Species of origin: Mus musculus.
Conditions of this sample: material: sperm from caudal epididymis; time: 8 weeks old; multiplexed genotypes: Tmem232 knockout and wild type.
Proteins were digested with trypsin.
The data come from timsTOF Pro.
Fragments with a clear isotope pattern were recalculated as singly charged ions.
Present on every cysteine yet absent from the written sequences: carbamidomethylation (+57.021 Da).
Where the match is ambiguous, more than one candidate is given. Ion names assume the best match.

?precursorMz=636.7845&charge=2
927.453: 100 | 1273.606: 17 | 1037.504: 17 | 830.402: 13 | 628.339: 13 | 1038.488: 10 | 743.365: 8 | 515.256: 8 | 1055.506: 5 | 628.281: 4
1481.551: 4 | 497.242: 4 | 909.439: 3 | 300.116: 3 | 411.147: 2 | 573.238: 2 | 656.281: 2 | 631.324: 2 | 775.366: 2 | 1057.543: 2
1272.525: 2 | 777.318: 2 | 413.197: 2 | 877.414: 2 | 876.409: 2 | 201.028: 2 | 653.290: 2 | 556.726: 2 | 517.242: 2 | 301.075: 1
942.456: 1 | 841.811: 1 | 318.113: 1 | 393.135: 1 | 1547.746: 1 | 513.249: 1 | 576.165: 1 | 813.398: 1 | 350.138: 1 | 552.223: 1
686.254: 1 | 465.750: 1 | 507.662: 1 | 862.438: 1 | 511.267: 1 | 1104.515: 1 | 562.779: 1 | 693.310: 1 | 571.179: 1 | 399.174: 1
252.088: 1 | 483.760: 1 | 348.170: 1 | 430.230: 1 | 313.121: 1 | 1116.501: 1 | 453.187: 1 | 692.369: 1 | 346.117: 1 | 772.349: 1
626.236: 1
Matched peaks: 515.26 = y4, 628.34 = y5, 743.37 = y6, 830.40 = y7, 927.45 = y8, 1055.51 = y9, 346.12 = b3, 497.24 = y4-H2O, 909.44 = y8-H2O, 1037.50 = y9-H2O, 1038.49 = y9-NH3
What it could be:
- GCQPSDIENPR [0.99]
Modified residues: only the fixed ones; Molecular formula: C50H81N17O20S; Calculated monoisotopic mass: 1271.5564 Da; Precursor error: -1.6 ppm; Explained intensity: 66%; Backbone bonds with an ion: 6 of 10; Protein: Integrin beta-1 (Itgb1, P09055); Species: Mus musculus; Measured neutral mass: 1271.554 Da; Residues whose order the peaks leave open: G1-C2, E8-R11